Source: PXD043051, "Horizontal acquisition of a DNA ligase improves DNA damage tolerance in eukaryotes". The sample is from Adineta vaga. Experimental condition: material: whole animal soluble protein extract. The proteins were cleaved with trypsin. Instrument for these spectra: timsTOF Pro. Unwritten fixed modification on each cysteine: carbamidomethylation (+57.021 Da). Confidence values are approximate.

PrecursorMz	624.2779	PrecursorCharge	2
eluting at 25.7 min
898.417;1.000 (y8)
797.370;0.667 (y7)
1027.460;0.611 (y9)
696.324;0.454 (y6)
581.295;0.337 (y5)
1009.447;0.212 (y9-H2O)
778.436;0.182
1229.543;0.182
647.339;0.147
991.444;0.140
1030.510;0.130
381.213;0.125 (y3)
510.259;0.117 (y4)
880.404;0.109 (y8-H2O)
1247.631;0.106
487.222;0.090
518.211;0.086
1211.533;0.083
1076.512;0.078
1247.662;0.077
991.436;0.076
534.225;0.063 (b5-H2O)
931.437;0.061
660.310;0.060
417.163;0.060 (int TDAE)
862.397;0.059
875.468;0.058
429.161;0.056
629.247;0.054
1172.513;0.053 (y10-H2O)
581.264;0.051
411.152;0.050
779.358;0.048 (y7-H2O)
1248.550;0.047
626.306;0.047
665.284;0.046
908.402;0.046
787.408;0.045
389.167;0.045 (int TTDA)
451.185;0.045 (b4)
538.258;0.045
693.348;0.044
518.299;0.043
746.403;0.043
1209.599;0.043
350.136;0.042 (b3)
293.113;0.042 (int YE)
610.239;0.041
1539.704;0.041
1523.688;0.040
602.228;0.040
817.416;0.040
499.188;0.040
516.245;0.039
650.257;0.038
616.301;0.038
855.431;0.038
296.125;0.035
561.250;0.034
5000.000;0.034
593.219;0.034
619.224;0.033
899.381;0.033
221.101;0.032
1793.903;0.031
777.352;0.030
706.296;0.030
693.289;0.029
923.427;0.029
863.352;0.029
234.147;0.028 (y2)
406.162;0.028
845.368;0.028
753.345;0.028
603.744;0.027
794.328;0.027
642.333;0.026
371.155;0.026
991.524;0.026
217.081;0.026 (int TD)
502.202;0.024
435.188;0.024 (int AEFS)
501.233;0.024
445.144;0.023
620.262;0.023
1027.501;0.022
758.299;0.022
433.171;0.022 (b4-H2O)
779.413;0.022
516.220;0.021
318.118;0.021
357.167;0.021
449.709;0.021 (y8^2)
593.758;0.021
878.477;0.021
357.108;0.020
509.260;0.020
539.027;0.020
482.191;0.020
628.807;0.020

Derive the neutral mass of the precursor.
The m/z less the proton mass (1.00728), all multiplied by 2, is 1246.541 Da.

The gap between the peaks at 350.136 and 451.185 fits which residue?
The spacing of 101.049 matches threonine (T), whose residue mass is 101.048.

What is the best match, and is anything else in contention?
GYETTDAEFSK - confident

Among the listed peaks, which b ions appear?
b3 and b4.

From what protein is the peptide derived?
Uncharacterized protein (XAT740_LOCUS9365, A0A814BBW4, Adineta ricciae), residues 156 to 166.

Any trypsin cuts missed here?
It has none.

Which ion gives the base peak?
That's y8 at m/z 898.417, in other words the last 8 residues (TTDAEFSK), charge 1+.